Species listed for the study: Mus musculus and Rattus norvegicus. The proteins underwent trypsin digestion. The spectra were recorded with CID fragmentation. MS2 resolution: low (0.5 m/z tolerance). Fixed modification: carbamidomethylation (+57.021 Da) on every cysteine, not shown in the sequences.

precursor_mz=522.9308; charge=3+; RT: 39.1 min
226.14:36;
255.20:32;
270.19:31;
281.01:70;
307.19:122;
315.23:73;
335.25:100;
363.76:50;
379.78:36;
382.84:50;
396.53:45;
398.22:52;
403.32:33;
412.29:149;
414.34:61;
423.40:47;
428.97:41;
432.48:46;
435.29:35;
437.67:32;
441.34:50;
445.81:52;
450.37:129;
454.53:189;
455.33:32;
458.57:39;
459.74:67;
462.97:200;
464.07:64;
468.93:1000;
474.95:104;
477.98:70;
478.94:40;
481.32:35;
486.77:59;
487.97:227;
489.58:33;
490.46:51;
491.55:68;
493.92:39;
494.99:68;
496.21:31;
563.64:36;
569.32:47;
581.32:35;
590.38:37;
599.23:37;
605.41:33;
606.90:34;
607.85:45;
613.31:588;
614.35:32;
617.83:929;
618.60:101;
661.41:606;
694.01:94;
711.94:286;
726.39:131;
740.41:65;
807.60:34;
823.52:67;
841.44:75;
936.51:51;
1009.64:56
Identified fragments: 335.25 y(3) +TSK; 450.37 y(4) +D; 613.31 y(5) +Y; 307.19 y(5)^2; 726.39 y(6) +I; 1009.64 y(8) +PW; 569.32 y(9)^2 +K; 617.83 y(10)^2 +P; 661.41 y(11)^2 +S; 711.94 y(12)^2 +T; 474.95 y(12)^3; 740.41 y(13)^2 +G; 841.44 b(8); 477.98 b(9)^2 +I; 936.51 b(9)-18; 468.93 b(9)-18^2; 614.35 y(5) isotope
Sequences that fit: {"SGTSPKPWIYDTSK": "99%"}
Mods: none; Calculated mass: 1565.7726 Da; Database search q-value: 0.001; Protein match: Ig-like domain-containing protein (A0ABK0LY85); Protein's organism: Rattus norvegicus; Stretches of unproven order: P7-W8, T12-K14